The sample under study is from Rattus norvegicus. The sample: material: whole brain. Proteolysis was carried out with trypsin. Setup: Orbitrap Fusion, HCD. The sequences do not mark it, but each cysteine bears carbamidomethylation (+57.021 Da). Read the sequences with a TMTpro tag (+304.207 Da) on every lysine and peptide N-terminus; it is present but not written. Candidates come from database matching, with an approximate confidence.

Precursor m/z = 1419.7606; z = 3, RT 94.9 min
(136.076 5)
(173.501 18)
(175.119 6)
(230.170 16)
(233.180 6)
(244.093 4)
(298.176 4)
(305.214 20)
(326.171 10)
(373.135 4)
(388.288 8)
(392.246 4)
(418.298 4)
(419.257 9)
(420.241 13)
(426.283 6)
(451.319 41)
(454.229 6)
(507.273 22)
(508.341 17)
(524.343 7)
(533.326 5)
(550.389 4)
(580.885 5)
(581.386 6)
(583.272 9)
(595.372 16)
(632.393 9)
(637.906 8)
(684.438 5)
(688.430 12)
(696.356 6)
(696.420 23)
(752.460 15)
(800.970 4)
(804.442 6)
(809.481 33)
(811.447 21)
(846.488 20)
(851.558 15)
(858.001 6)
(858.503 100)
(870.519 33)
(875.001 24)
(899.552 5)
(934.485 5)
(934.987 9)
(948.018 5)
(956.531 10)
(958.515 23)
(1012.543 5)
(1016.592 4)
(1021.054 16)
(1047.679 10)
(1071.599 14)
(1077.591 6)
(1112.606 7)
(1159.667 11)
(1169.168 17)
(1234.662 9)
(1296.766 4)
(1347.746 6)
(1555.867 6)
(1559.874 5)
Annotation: y1 +K 451.319, y2 +G 508.341, y3 +S 595.372, y4 +T 696.420, y5 +D 811.447, y6 +F 958.515, y7 +L 1071.599, y8 +Y 1234.662, y9 +L 1347.746, b1 +N 419.257, b2 +K 851.558, b2++ 426.283, b4 +PV 1047.679, b4++ 524.343, b5++ +L 580.885, b6++ +N 637.906, b7++ +T 688.430, b8++ +Q 752.460, b9++ +N 809.481, b10++ +M 875.001, b11++ +Y 956.531, b12++ +E 1021.054, b13++ +L 1077.591, b9-NH3++ 800.970, b11-NH3++ 948.018, b12-NH3++ 1012.543, b14-NH3++ 1112.606, internal-DQ 244.093, internal-SPI 298.176, internal-PID 326.171, internal-DQE 373.135, internal-PIDQ 454.229, internal-PIDQE 583.272, internal-PIDQEL 696.356, Y immonium 136.076, intact tag 305.214, b5++ isotope 581.386
Best match: NKPVLNTQNMYELSSPIDQELYLFDTSGK
Certainty: 99%
PTMs: only the fixed ones
Chemical formula: C172[13C]21H305N39[15N]6O59S
Calculated mass: 4256.2497 Da
Matched intensity: 55%
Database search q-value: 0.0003
Observed mass: 4256.260 Da
Order taken from the database: P3-V4, S14-E20